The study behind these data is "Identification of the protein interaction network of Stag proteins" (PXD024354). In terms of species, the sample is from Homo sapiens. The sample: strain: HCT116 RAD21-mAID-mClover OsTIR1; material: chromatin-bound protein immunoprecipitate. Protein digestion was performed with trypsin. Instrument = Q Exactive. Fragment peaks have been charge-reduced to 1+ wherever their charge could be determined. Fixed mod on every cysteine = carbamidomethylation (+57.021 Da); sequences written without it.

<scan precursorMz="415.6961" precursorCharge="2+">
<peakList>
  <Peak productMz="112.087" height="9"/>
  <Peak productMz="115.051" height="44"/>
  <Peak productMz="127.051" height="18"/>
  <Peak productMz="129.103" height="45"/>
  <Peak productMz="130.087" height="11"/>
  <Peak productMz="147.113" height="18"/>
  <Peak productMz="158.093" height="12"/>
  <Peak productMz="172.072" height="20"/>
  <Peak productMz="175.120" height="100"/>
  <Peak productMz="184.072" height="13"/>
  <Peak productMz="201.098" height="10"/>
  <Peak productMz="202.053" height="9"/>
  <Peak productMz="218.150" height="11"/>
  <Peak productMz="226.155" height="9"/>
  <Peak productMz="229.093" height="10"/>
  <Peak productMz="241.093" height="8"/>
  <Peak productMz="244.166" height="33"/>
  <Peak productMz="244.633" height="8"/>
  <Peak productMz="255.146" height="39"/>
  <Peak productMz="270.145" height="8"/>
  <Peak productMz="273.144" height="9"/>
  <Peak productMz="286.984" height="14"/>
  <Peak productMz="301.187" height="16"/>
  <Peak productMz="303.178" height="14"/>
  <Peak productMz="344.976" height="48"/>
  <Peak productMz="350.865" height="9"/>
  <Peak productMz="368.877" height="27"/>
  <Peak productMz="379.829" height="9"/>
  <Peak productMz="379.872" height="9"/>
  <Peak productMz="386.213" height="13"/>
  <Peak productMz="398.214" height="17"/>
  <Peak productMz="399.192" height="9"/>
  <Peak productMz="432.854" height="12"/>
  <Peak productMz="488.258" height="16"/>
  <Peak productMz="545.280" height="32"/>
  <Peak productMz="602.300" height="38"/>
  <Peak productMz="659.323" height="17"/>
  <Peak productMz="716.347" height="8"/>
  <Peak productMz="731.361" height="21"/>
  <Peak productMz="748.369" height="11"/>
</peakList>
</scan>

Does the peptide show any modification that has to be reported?
No, none.

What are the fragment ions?
y1 +R: 175.120
y2 +Q: 303.178
y4 +GQ: 488.258
y5 +G: 545.280
y5^2: 273.144
y6 +G: 602.300
y7 +G: 659.323
y8 +G: 716.347
b2 +GG: 115.051
b3 +G: 172.072
b4 +G: 229.093
y1-NH3: 158.093
a4: 201.098
immonium R-NH3: 112.087

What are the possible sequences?
GGGGGGGQQR (secure)

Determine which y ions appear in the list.
y1, y2, y4, y5, y6, y7 and y8.

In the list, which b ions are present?
b2, b3 and b4.

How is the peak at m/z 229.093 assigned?
Peak at m/z 229.093, assigned b4: the first 4 residues (GGGG), charge 1+.